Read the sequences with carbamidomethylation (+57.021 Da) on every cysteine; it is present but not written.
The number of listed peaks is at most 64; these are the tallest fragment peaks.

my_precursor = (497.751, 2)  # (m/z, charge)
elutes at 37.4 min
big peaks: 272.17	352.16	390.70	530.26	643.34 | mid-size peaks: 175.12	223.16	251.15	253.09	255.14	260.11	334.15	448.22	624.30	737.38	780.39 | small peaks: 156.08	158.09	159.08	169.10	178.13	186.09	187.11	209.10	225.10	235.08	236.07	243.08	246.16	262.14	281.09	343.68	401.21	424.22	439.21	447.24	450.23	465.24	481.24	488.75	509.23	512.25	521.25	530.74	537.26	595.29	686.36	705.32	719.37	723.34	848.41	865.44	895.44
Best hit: VDHIEEPR
Estimated probability: 99%
Competing matches: none found
Modified residues: none | Formula: C42H67N13O15 | Calculated monoisotopic mass: 993.4880 Da | Intensity explained: 74% | Bonds covered: 7 of 7 | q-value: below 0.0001 | Protein: Elongation factor 4 (lepA, Q5LUS0) | Measured neutral mass: 993.487 Da
Peak labels:
  175.12 y1 +R
  272.17 y2 +P
  401.21 y3 +E
  530.26 y4 +E
  643.34 y5 +I
  780.39 y6 +H
  390.70 y6^2
  895.44 y7 +D
  448.22 y7^2
  352.16 b3 +VDH
  465.24 b4 +I
  723.34 b6 +EE
  158.09 y1-NH3
  255.14 y2-NH3
  512.25 y4-H2O
  439.21 y7-H2O^2
  334.15 b3-H2O
  447.24 b4-H2O
  705.32 b6-H2O
  187.11 a2
  488.75 prec-H2O^2
  223.16 HI-CO internal
  225.10 DH-CO internal
  251.15 HI internal
  253.09 DH internal
  509.23 HIEE internal
Further peaks fit a co-eluting peptide: MQISSSSTR, 2+, precursor 498.74. Ions: b2 260.11, y4 450.23, y5 537.26, y6 624.30, y7 737.38, y8 865.44

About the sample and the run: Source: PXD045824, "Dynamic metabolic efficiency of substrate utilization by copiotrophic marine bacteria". The study's record names Alteromonas macleodii and Ruegeria pomeroyi DSS-3. Protein extracts, tryptic digest; trap and C18 Reprosil-Gold nanoLC column, 190 min formic acid/acetonitrile gradient; Orbitrap Fusion, orbitrap MS1 at 240000 resolution, data-dependent ion-trap MS/MS, label-free. Experimental condition: strain: DSS-3; material: cells; medium: acetate. Proteolytic enzyme: trypsin. Run on Orbitrap Fusion.